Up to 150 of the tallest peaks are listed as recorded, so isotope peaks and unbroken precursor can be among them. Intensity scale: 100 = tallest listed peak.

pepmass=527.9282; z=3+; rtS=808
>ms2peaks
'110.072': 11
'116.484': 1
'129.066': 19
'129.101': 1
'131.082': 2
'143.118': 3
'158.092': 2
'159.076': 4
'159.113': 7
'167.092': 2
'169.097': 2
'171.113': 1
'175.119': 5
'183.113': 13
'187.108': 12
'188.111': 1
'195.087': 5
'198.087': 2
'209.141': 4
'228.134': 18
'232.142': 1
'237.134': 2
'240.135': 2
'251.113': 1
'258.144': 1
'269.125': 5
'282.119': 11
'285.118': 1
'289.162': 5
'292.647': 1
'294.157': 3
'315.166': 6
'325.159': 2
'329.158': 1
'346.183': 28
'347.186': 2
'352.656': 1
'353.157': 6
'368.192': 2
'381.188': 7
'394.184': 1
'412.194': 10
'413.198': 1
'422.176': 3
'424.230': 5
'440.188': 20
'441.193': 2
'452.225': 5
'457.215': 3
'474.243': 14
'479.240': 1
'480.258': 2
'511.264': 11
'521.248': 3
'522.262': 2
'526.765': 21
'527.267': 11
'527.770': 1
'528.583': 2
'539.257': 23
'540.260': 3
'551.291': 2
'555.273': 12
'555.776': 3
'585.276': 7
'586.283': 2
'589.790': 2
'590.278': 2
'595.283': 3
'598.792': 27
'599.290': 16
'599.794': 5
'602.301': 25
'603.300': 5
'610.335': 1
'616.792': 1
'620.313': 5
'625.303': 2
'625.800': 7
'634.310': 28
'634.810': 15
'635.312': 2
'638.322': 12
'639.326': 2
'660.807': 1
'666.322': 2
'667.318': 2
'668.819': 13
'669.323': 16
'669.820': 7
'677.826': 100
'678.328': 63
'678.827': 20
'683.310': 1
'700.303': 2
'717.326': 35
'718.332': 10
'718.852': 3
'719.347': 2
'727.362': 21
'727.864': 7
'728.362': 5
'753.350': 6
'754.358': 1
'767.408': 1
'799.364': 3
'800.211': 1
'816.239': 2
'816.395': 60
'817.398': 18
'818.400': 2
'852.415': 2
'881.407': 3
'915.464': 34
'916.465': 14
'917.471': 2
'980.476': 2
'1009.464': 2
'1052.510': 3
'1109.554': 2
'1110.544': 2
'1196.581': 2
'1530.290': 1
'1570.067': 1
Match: GAVSASGHVVDQQGGGR
ID confidence: 0.99
PTMs: none | Formula: C63H104N24O24 | Calculated monoisotopic mass: 1580.7655 Da | Precursor mass error: -1.7 ppm | Intensity explained: 79% | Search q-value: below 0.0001 | Source protein: Translocation and assembly module TamB C-terminal domain-containing protein (Pden_2678, A1B5H1) | Protein positions: 922-938 | Protein's organism: Paracoccus denitrificans | Neutral mass: 1580.763 Da | Order not fixed by the main ion series: G1-A2, G7-H8
Fragment annotation: 677.83 -> y14++, 678.33 -> y14++ M+1, 816.40 -> y8, 717.33 -> y7, 915.46 -> y9, 346.18 -> y4, 634.31 -> y13++, 598.79 -> y12++, 602.30 -> y6, 727.36 -> y15++, 678.83 -> y14++ M+2, 129.07 -> b2, 817.40 -> y8 M+1, 228.13 -> b3, 669.32 -> y14-H2O++ M+1, 599.29 -> y12++ M+1, 634.81 -> y13++ M+1, 916.47 -> y9 M+1, 474.24 -> y5, 668.82 -> y14-H2O++, 555.27 -> y11++, 187.11 -> int(VS), 110.07 -> immonium H, 282.12 -> int(SGH), 718.33 -> y7 M+1, 625.80 -> y13-NH3++, 159.11 -> int(VS-CO), 727.86 -> y15++ M+1, 381.19 -> int(SGHV), 669.82 -> y14-H2O++ M+2, 585.28 -> y6-NH3, 315.17 -> b4, 353.16 -> int(ASGH), 728.36 -> y15++ M+2, 195.09 -> int(GH), 175.12 -> y1, 289.16 -> y3, 603.30 -> y6 M+1, 599.79 -> y12++ M+2, 159.08 -> int(SA), 209.14 -> int(HV-CO), 143.12 -> int(AV-CO), 457.22 -> y5-NH3, 294.16 -> int(GHV), 799.36 -> y8-NH3, 555.78 -> y11++ M+1, 718.85 -> y15-NH3++, 325.16 -> b8-H2O++, 586.28 -> y6-NH3 M+1, 667.32 -> b8, 818.40 -> y8 M+2, 169.10 -> int(VS-H2O), 625.30 -> y13-H2O++, 700.30 -> y7-NH3, 980.48 -> b11, 590.28 -> y12-NH3++, 719.35 -> y15-NH3++ M+1, 240.14 -> int(AVS-H2O), 131.08 -> int(SA-CO), 589.79 -> y12-H2O++, 347.19 -> y4 M+1, 167.09 -> int(GH-CO), 368.19 -> b5-H2O, 1109.55 -> y11, 917.47 -> y9 M+2, 1196.58 -> y12, 158.09 -> y1-NH3, 635.31 -> y13++ M+2, 237.13 -> int(HV), 171.11 -> int(AV), 329.16 -> y4-NH3, 232.14 -> y2, 258.14 -> int(AVS), 188.11 -> int(VS) M+1

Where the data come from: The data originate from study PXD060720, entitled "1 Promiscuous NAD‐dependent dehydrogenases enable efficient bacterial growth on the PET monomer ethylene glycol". The sample material stems from Paracoccus denitrificans SD1. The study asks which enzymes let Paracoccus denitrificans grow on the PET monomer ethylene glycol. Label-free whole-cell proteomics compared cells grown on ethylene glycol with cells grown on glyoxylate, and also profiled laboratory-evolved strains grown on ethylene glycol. Conditions of this sample: material: cells. For digestion, trypsin was used. Note that the data were acquired on Orbitrap Exploris 480 with HCD fragmentation.